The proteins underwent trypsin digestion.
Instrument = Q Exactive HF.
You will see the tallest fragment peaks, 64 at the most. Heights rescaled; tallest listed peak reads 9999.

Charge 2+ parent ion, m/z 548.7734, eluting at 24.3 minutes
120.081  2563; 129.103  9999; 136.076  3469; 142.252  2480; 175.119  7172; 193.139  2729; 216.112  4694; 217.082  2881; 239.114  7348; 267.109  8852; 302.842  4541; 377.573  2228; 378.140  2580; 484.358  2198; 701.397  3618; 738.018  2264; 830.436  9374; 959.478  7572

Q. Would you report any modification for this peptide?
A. Modifications to report: none.

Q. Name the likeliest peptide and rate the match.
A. HEEVENIAR 0.95

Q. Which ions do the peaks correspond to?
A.
- 175.119: y1+
- 701.397: y6+
- 830.436: y7+
- 959.478: y8+
- 267.109: b2+
- 378.140: b3-H2O+
- 239.114: a2+

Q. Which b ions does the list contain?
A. b2.

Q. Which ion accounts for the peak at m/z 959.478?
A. m/z 959.478 is assigned as y8+, that is, the last 8 residues (EEVENIAR), charge 1+.

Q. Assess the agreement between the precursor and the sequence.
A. Computed m/z 548.7727, giving +1.2 ppm error.

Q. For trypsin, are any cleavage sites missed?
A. None present.